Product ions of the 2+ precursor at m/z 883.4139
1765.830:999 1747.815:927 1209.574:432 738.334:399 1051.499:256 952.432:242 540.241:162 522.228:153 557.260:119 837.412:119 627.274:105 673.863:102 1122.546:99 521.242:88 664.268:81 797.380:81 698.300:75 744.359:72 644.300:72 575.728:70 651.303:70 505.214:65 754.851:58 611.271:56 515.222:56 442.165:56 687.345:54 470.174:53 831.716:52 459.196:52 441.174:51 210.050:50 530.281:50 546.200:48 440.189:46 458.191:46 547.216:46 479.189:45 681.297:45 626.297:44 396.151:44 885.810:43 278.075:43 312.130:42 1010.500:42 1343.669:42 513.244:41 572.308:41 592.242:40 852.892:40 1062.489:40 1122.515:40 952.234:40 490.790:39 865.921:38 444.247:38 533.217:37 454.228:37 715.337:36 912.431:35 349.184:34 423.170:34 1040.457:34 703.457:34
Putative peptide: QNNTVSAVDVSTNSSSR [99%]
Mods: none
Molecular formula: C68H116N24O31
Theoretical neutral mass: 1764.8238 Da
Error: -6.0 ppm
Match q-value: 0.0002
Source protein: AvrPto-interacting protein 1 (API1, A0A1P8SF08)
Residues: 689-705
Neutral mass: 1764.813 Da
Ion assignments:
349.184 y3
651.303 y6
738.334 y7
837.412 y8
952.432 y9
1051.499 y10
1122.546 y11
1209.574 y12
458.191 b4
557.260 b5
644.300 b6
715.337 b7
440.189 b4-18
441.174 b4-17
540.241 b5-17
626.297 b6-18
627.274 b6-17
698.300 b7-17
797.380 b8-17
1010.500 b10-18
687.345 a7
1765.830 p

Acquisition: The sample was sourced from Nicotiana benthamiana. Recorded for this sample: material: leaf; treatment: TurboID-EYFP-p14 (bait); extract: streptavidin enrichment of biotinylated proteins; dose: 200 µM biotin; time: 40 h post-infiltration plus 6 h biotin; method: timsTOF Pro 2, DDA. Proteins were proteolysed with trypsin.